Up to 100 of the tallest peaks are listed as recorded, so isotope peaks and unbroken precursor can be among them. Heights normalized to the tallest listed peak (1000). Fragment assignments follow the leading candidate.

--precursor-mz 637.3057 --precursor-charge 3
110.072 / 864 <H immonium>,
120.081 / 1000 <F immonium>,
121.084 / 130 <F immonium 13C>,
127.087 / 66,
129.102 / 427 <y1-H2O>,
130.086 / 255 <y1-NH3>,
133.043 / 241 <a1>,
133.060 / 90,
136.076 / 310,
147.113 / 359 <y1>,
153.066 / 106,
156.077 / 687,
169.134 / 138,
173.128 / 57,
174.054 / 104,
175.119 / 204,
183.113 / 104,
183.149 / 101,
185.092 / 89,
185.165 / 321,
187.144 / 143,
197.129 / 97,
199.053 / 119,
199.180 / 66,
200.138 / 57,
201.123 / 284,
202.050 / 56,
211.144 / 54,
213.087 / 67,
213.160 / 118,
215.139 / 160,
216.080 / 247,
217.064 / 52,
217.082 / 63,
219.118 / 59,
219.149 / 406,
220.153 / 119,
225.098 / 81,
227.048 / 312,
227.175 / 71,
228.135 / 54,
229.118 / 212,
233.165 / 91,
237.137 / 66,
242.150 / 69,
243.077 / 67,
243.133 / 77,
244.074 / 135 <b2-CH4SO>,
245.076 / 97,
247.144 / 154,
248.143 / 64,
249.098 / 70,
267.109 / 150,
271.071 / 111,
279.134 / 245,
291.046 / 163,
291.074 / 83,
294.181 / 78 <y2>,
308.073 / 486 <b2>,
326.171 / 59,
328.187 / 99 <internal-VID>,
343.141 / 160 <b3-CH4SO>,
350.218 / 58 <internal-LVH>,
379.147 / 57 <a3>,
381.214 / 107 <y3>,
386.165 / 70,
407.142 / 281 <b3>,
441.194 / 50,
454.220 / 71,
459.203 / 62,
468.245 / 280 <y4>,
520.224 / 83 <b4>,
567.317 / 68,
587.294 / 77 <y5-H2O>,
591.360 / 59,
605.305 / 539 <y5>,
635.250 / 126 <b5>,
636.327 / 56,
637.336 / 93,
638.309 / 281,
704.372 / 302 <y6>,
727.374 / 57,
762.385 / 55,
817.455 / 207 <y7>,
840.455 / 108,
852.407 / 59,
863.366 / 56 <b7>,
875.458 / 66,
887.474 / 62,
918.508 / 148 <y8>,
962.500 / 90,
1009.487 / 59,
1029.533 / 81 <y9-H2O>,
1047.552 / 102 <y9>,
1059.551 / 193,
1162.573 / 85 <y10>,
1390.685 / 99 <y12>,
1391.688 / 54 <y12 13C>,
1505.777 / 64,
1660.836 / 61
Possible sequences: {"C(+57.02)M(+15.99)VIDLDETLVHSSFK": "99%"}
Modified residues: carbamidomethylation on C1 and oxidation on M2; Monoisotopic mass: 1908.8961 Da; Error: -0.5 ppm; Intensity explained: 45%; Bond coverage: 14 of 15; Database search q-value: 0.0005; Observed mass: 1908.895 Da

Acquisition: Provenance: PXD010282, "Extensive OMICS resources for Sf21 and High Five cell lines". The study's record names Spodoptera frugiperda and Trichoplusia ni. Experimental condition: strain: Sf21; material: cells; extract: tryptic peptides, high pH reversed-phase prefractionated; method: MaxQuant Andromeda peak list, HCD FTMS. The digesting enzyme was trypsin. Where isotope peaks gave a fragment's charge, it was converted to its singly charged m/z.